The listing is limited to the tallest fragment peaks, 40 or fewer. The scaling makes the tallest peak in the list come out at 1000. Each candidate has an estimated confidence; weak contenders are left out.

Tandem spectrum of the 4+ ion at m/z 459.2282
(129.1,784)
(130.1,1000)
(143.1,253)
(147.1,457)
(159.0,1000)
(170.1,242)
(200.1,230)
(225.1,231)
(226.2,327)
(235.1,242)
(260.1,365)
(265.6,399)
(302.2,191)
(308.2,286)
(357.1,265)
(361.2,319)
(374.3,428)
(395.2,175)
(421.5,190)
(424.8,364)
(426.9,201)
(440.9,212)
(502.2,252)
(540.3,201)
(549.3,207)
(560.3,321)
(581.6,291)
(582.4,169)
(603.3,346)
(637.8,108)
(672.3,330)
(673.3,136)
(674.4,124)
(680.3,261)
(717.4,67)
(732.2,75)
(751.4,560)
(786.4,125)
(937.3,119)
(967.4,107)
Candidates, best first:
* AVHSYNPKDFDWNLK | 99%
Formula: C85H120N22O24; Calculated mass: 1832.8846 Da; Error: -0.5 ppm; Matched intensity: 44%; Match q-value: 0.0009; Observed mass: 1832.884 Da
Marked peaks:
(129.1,784) (y1-H2O+)
(130.1,1000) (?)
(143.1,253) (a2+)
(147.1,457) (y1+)
(159.0,1000) (Imm-W)
(170.1,242) (?)
(200.1,230) (?)
(225.1,231) (?)
(226.2,327) (?)
(235.1,242) (?)
(260.1,365) (y2+)
(265.6,399) (?)
(302.2,191) (?)
(308.2,286) (b3+)
(357.1,265) (y3-NH3+)
(361.2,319) (?)
(374.3,428) (y3+)
(395.2,175) (b4+)
(421.5,190) (?)
(424.8,364) (?)
(426.9,201) (?)
(440.9,212) (?)
(502.2,252) (?)
(540.3,201) (b5-H2O+)
(549.3,207) (?)
(560.3,321) (y4+)
(581.6,291) (?)
(582.4,169) (?)
(603.3,346) (?)
(637.8,108) (b11++)
(672.3,330) (b6+)
(673.3,136) (b6+ M+1)
(674.4,124) (?)
(680.3,261) (?)
(717.4,67) (?)
(732.2,75) (?)
(751.4,560) (?)
(786.4,125) (?)
(937.3,119) (y7+)
(967.4,107) (?)

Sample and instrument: Organism: Xenopus laevis. Sample conditions: material: egg extract; extract: biotinylated H3.3 N-terminal tail peptide pull-down, streptavidin beads. The enzyme used for digestion was trypsin. Instrument: Orbitrap Fusion (fragmentation by HCD). Fragments were measured at unit resolution, so match them within 0.5 m/z.